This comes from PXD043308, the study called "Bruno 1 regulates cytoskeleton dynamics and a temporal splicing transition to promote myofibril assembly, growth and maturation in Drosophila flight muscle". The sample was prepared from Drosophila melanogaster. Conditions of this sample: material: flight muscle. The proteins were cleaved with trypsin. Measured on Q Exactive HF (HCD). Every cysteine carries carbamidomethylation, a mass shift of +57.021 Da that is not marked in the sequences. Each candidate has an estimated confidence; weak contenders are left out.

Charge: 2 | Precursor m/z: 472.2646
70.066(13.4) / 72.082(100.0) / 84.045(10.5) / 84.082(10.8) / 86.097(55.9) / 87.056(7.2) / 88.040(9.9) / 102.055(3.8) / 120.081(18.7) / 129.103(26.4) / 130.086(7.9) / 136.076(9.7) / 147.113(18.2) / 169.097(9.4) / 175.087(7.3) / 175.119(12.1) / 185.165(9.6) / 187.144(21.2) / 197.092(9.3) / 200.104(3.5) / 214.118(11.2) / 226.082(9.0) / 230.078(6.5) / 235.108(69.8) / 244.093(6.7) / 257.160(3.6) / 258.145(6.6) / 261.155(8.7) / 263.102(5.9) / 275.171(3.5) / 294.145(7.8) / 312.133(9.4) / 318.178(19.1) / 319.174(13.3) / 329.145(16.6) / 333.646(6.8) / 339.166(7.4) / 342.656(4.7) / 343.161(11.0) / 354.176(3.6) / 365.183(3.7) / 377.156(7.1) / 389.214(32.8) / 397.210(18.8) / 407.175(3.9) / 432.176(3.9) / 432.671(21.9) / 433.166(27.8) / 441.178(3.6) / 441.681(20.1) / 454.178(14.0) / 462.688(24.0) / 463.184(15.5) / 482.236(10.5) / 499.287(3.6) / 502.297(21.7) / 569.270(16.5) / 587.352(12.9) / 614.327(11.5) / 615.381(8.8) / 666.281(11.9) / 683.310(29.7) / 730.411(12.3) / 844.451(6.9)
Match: VNDLIAGNK (prob. 99%)
PTMs: none
Formula: C40H70N12O14
Calculated monoisotopic mass: 942.5134 Da
Precursor error: +1.3 ppm
Matched intensity: 42%
Protein match: Bent, isoform F (bt, D1YSG0)
Residues: 4050-4058
Precursor neutral mass: 942.515 Da
Marked peaks:
147.113,y1
261.155,y2
318.178,y3
389.214,y4
502.297,y5
615.381,y6
730.411,y7
844.451,y8
214.118,b2
329.145,b3
129.103,y1-H2O
130.086,y1-NH3
197.092,b2-NH3
343.161,internal-NDL
72.082,Imm-V
84.082,Imm-K-NH3
86.097,Imm-L/I
87.056,Imm-N
88.040,Imm-D
Further peaks fit a co-eluting peptide: DFNSYGSR, charge 2, m/z 473.21; its peaks: y1 175.119, b2 263.102, y3 319.174, y4 482.236, y5 569.270, y6 683.310